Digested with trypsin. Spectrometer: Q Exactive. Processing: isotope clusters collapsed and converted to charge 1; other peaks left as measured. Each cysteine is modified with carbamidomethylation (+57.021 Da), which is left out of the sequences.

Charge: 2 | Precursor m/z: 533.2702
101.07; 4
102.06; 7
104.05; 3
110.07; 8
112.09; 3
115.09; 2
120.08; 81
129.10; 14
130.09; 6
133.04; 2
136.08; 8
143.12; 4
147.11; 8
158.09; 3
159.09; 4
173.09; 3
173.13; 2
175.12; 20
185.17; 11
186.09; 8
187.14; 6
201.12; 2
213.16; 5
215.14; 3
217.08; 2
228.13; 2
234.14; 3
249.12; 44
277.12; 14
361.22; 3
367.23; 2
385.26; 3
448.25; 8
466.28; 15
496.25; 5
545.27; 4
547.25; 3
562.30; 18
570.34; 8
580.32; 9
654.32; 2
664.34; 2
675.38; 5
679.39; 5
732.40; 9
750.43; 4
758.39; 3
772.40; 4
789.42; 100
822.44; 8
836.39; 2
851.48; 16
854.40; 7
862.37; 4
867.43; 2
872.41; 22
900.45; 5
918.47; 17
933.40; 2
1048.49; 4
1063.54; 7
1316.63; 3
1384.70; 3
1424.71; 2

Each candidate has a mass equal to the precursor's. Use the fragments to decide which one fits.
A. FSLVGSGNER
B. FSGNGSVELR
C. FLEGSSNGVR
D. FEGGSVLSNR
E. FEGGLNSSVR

E, sequence FEGGLNSSVR. Matched b and y fragment ions: 2 for A, 2 for B, 2 for C, 6 for D and 9 for E.

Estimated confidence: very strong
Assignments:
- immonium E, 102.06
- immonium R-NH3, 112.09
- immonium F, 120.08
- y1-NH3, 158.09
- y1, 175.12
- internal LN, 228.13
- a2, 249.12
- b2, 277.12
- y3, 361.22
- y4, 448.25
- y5-NH3, 545.27
- y5, 562.30
- y6, 675.38
- y7, 732.40
- y8-NH3, 772.40
- y8, 789.42
- y9-H2O, 900.45
- y9, 918.47